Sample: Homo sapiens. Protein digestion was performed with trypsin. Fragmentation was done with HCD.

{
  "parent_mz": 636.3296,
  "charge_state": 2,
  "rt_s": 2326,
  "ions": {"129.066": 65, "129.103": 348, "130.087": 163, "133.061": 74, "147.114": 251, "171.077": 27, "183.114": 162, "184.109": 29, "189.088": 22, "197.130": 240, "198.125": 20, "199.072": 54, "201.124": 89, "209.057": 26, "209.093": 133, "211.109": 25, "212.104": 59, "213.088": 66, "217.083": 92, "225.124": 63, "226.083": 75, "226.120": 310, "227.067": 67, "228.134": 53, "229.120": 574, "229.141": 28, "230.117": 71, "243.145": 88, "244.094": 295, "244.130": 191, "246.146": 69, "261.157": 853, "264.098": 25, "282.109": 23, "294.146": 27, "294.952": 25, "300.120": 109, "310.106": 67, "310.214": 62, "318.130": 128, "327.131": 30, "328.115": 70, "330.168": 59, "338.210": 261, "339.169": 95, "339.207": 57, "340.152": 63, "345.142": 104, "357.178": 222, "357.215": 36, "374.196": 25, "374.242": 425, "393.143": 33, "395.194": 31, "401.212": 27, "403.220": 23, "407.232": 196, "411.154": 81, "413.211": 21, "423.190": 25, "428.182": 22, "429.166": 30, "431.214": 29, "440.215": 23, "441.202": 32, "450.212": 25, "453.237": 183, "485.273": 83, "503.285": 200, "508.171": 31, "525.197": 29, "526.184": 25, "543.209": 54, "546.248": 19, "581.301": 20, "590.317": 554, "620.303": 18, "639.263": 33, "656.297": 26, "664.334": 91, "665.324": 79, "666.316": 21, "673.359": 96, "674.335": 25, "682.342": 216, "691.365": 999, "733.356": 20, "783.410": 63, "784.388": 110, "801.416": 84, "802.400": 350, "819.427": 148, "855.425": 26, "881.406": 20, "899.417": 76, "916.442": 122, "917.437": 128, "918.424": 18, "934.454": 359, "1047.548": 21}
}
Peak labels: 129.103 is y1-H2O, 130.087 is y1-NH3, 147.114 is y1, 171.077 is int. TS-H2O, 189.088 is int. TS, 197.130 is a2, 199.072 is int. SE-H2O, 201.124 is int. LD-CO, 217.083 is int. SE, 225.124 is b2, 228.134 is int. IN, 229.120 is int. LD, 243.145 is y2-H2O, 244.094 is int. DQ, 244.130 is y2-NH3, 261.157 is y2, 300.120 is int. TSE-H2O, 310.214 is a3, 318.130 is int. TSE, 327.131 is int. DQT-H2O, 330.168 is int. SEI, 338.210 is b3, 345.142 is int. DQT, 357.178 is int. LDQ, 357.215 is y3-NH3, 374.242 is y3, 401.212 is y7-H2O++, 431.214 is int. TSEI, 453.237 is b4, 485.273 is y4-H2O, 503.285 is y4, 581.301 is b5, 590.317 is y5, 664.334 is b6-H2O, 665.324 is b6-NH3, 673.359 is y6-H2O, 674.335 is y6-NH3, 682.342 is b6, 691.365 is y6, 801.416 is y7-H2O, 802.400 is y7-NH3, 819.427 is y7, 916.442 is y8-H2O, 934.454 is y8
Putative peptide: [Gln->pyro-Glu]-QILDQTSEINK - 0.99
Precursor mass error: +3.3 ppm | Bonds covered: 9 of 10 | Taxon: Homo sapiens | Neutral mass: 1270.645 Da | Residues the ladder does not order: Q1-I2